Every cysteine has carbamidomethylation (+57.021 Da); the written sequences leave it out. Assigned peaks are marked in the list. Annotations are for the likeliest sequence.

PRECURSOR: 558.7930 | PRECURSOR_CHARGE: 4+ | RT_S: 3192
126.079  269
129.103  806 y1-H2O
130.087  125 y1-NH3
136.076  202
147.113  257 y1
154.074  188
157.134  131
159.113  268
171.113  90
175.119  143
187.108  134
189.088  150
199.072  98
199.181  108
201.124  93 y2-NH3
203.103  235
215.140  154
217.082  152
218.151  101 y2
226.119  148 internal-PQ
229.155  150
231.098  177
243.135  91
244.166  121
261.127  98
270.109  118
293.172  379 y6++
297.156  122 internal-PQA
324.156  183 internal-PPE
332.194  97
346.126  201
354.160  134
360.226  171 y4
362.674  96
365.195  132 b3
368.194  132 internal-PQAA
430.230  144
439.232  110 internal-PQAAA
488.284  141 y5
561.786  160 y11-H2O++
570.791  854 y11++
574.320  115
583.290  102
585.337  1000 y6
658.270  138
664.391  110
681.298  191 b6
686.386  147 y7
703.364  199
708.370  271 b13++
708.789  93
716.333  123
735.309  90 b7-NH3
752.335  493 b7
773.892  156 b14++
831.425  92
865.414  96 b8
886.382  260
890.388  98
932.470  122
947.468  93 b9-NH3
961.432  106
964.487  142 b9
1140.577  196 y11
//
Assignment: INHSN(+0.98)NAIVKPPEMTPQAAAK
ID confidence: low
Lower-ranked matches: INHSNN(+0.98)AIVKPPEMTPQAAAK [low]; IN(+0.98)HSNNAIVKPPEMTPQAAAK [very low]
These differ only in where the modification sits.

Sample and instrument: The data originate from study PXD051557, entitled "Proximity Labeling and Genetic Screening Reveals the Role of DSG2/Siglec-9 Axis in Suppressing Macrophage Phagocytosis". The sample comes from Homo sapiens. The sample: strain: A375 melanoma cell line; material: cells; extract: streptavidin enrichment of biotinylated proteins. Cleaved with trypsin. Precursors were fragmented using HCD; instrument: Q Exactive.